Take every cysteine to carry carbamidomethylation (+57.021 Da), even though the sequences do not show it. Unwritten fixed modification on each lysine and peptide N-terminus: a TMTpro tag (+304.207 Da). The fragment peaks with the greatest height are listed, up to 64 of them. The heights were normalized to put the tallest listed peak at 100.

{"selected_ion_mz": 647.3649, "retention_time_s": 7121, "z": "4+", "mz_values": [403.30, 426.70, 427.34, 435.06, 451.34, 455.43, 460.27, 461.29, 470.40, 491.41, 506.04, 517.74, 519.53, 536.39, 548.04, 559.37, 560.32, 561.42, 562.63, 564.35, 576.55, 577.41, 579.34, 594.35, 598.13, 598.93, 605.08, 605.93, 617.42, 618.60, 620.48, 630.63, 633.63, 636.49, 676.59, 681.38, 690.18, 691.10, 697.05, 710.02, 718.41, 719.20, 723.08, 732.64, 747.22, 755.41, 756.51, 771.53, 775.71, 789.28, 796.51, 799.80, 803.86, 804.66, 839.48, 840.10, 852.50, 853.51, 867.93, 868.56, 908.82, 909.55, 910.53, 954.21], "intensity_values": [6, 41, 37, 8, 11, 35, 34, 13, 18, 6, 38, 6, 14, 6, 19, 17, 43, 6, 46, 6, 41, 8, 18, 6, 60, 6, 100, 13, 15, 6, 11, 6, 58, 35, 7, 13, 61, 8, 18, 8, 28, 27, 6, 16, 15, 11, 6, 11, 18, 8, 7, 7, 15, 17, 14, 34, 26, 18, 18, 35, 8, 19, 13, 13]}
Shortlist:
#1 GVVGPGPAAIAALGGGGAGPPVVGGGGGR [0.99]
Modified residues: only the fixed ones
Chemical formula: C107[13C]7H189N33[15N]2O33
Explained intensity: 48%
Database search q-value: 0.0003
Protein match: Oxysterol-binding protein 1 (OSBP, P22059)
Order taken from the database: G1-V3, P5-G6, A12-L13, G17-A18, P21-V22, G25-R29
Fragment annotation:
403.30 → y5
455.43 → y11++
460.27 → y6
519.53 → y13++
548.04 → y14++
559.37 → y7
560.32 → b3
561.42 → b3 M+1
576.55 → y15++
605.08 → y16++
617.42 → b4
618.60 → b4 M+1
697.05 → y18++
718.41 → b14++
732.64 → y19++
747.22 → b15++
755.41 → y9
756.51 → y9 M+1
771.53 → b6
775.71 → b16++
789.28 → y20++
839.48 → b18++
852.50 → y10
853.51 → y10 M+1
867.93 → b19++
868.56 → b7
908.82 → y23++
909.55 → y11
910.53 → y11 M+1

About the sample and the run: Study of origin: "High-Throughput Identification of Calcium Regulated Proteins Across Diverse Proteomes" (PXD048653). Taxonomy: Homo sapiens. Sample conditions: strain: HEK293T; material: cell lysate, soluble fraction after heating; treatment: thermal gradient 42-62 °C (PISA); fraction: 2. Enzyme: trypsin. Instrument: Orbitrap Eclipse (fragmentation by CID). Low-resolution MS/MS; allow 0.5 m/z on fragment masses.